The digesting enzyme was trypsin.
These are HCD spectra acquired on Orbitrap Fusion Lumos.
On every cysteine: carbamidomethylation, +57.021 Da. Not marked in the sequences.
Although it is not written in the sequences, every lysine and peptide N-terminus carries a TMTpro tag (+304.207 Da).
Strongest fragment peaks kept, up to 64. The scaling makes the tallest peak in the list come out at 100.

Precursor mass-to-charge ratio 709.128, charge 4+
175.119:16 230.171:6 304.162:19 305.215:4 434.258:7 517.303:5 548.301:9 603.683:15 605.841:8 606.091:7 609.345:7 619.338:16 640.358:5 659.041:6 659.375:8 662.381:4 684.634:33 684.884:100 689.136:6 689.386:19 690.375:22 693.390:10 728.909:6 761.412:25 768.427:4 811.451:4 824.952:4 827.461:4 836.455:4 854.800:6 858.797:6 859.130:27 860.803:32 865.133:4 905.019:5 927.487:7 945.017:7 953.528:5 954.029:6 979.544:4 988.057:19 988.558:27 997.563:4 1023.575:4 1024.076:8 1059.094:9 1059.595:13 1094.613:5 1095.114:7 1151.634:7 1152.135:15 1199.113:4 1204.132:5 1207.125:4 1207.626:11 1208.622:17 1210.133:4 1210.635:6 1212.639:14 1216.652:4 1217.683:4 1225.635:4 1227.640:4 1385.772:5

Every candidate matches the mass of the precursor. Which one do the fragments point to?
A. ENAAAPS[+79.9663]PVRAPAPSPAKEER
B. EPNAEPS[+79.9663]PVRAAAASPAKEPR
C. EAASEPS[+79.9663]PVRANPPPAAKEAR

Result: A, ENAAAPS[+79.9663]PVRAPAPSPAKEER. Count of matched b and y ions: 15 for A, 2 for B and 2 for C.

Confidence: 99%
Peak annotations:
684.884	p-H3PO4++++ isotope
684.634	p-H3PO4++++
988.558	y16-H3PO4++ isotope
761.412	b5
690.375	b4
988.057	y16-H3PO4++
304.162	y2
175.119	y1
619.338	b3
603.683	y14+++
1152.135	y20-H3PO4++ isotope
1059.595	y18-H3PO4++ isotope
693.390	y10++
548.301	b2
1059.094	y18-H3PO4++
1024.076	y17-H3PO4++ isotope
1151.634	y20-H3PO4++
434.258	b1
1095.114	y19-H3PO4++ isotope
609.345	y8++
927.487	b7-H3PO4
728.909	y11++
1385.772	y10
905.019	y14++
517.303	y6++
640.358	b10-H3PO4++
1094.613	y19-H3PO4++
1023.575	y17-H3PO4++
1217.683	y8
305.215	tag ion
662.381	a4